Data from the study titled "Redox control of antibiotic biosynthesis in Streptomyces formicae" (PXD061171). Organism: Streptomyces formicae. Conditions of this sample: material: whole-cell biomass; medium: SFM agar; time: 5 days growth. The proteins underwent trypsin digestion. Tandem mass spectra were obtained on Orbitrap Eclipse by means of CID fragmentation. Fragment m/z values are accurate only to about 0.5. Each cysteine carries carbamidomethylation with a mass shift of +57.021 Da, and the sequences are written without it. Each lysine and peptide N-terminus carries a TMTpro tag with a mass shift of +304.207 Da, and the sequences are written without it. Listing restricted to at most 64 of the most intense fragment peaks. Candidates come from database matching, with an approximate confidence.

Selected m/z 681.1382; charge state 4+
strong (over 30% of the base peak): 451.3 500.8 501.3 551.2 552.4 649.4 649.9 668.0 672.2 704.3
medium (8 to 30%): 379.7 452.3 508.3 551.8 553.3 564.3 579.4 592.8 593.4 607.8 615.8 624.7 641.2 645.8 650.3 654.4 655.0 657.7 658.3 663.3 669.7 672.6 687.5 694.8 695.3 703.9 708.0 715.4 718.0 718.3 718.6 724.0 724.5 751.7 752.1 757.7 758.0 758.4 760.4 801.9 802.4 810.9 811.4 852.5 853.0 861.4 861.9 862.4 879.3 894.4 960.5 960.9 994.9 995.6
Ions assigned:
451.3,y1 +K
552.4,y2 +T
715.4,y3 +Y
802.4,y4 +S
760.4,y10++
810.9,y11++ +T
861.4,y12++ +T
687.5,b4
758.4,b5 +A
658.3,b11++
708.0,b12++ +V
879.3,b15++ +NDL
960.5,b16++ +Y
649.4,b11-H2O++
452.3,y1 isotope
553.3,y2 isotope
Likeliest peptide: VIGLAGNATTIVNDLYSYTK
Estimated probability: 0.99
Elemental formula: C111[13C]14H203N25[15N]4O37
Calculated monoisotopic mass: 2720.5246 Da
Precursor error: -0.3 ppm
Explained intensity: 32%
Cleavages seen: 12 of 19
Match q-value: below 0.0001
From protein: Terpene synthase (KY5_0684, A0A291Q279)
Order taken from the database: V1-L4, G6-A8, N13-L15